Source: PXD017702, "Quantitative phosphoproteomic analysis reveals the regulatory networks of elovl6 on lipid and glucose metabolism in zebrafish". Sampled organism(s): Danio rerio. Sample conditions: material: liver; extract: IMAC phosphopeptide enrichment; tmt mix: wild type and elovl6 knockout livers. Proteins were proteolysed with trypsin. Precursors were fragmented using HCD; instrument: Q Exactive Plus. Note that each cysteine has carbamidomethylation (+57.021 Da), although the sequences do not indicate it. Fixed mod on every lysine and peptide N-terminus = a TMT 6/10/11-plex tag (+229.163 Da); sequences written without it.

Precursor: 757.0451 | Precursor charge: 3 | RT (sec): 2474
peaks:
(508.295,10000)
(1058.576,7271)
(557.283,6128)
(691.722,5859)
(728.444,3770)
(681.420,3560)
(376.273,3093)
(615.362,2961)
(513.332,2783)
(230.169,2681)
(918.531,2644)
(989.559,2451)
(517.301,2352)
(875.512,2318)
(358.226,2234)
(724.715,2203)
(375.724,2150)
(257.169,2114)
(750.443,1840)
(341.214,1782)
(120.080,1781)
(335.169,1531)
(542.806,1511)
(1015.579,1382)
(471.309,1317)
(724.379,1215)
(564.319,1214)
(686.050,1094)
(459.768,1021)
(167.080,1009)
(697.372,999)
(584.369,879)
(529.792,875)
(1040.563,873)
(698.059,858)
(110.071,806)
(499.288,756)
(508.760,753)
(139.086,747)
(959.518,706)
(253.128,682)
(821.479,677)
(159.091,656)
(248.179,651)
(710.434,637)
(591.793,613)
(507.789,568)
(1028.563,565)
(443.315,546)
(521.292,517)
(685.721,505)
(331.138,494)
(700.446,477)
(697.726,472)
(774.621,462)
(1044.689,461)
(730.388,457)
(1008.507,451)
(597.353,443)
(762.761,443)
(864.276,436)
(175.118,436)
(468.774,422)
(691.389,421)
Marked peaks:
376.273 → y1+ +K
513.332 → y2+ +H
257.169 → y2++
584.369 → y3+ +A
681.420 → y4+ +P
341.214 → y4++
508.760 → y7++ +PAS(+79.97)
557.283 → y8++ +P
358.226 → b1+ +Q
471.309 → b2+ +L
615.362 → b4+ +GS
728.444 → b5+ +I
875.512 → b6+ +F
989.559 → b7+ +N
750.443 → y5-H3PO4+
375.724 → y5-H3PO4++
821.479 → y6-H3PO4+
918.531 → y7-H3PO4+
459.768 → y7-H3PO4++
1015.579 → y8-H3PO4+
508.295 → y8-H3PO4++
591.793 → y9-H3PO4++
597.353 → b4-H2O+
710.434 → b5-H2O+
1058.576 → b8-H3PO4+
443.315 → a2+
724.379 → parent-H3PO4+++
110.071 → imm(H)
120.080 → imm(F)
230.169 → tag ion
724.715 → parent-H3PO4+++ M+1
Leading candidate: QLGSIFNS(+79.97)PPAS(+79.97)PAHK (confidence 99%)
Mods: phosphorylation on S8 and phosphorylation on S12; Elemental formula: C90[13C]8H157N23[15N]2O32P2; Bond coverage: 12 of 15; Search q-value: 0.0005; Residues the ladder does not order: G3-S4, P10-S12